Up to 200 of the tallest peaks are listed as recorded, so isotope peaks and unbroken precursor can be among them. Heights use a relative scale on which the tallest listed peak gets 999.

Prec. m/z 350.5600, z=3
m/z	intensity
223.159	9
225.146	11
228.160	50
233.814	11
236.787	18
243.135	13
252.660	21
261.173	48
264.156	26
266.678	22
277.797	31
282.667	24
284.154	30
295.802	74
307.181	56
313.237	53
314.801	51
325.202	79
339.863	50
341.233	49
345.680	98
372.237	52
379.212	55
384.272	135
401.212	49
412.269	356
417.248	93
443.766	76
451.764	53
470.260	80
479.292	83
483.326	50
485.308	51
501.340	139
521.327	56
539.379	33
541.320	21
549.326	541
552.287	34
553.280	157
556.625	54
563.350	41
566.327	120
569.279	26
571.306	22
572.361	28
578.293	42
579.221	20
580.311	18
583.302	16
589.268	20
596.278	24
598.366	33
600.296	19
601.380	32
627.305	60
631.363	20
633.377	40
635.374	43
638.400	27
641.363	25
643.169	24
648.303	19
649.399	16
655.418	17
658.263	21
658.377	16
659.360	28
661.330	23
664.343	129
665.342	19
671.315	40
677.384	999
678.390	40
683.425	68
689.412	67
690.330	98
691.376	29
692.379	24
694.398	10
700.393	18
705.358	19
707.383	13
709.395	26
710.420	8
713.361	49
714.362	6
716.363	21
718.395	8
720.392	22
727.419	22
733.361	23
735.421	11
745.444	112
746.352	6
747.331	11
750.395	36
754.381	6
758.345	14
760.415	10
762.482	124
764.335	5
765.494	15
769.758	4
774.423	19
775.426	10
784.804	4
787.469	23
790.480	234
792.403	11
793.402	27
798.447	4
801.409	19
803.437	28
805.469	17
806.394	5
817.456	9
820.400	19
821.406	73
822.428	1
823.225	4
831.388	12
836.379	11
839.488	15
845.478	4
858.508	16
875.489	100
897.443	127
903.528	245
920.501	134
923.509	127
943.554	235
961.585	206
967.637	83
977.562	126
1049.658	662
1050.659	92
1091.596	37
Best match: RAIAHQLIK [near certain, 98%]
Modified residues: none | Molecular formula: C47H84N16O11 | Monoisotopic mass: 1048.6505 Da | Error: +7.2 ppm | Cleavages seen: 5 of 8 | From protein: NAD-capped RNA hydrolase NUDT12 (NUDT12, Q9BQG2) | Protein's organism: Homo sapiens | Observed mass: 1048.658 Da
Marked peaks: [(313.237, "a3"), (341.233, "b3"), (379.212, "internal-HQL"), (384.272, "a4"), (412.269, "b4"), (443.766, "b8-NH3²⁺"), (483.326, "y4-H2O"), (501.340, "y4"), (521.327, "a5"), (549.326, "b5"), (638.400, "y5"), (649.399, "a6"), (677.384, "b6"), (678.390, "b6 isotope"), (762.482, "a7"), (790.480, "b7"), (1049.658, "precursor"), (1050.659, "precursor isotope")]

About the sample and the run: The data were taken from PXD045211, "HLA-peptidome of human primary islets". Taxonomy: Homo sapiens. Sample details: material: pancreatic islets; clinical group: non-diabetic donor; treatment: none (untreated); extract: HLA class I-bound peptides (W6/32 immunoprecipitation). These are peptides measured without any protease digest. The experiment used timsTOF SCP as its mass spectrometer.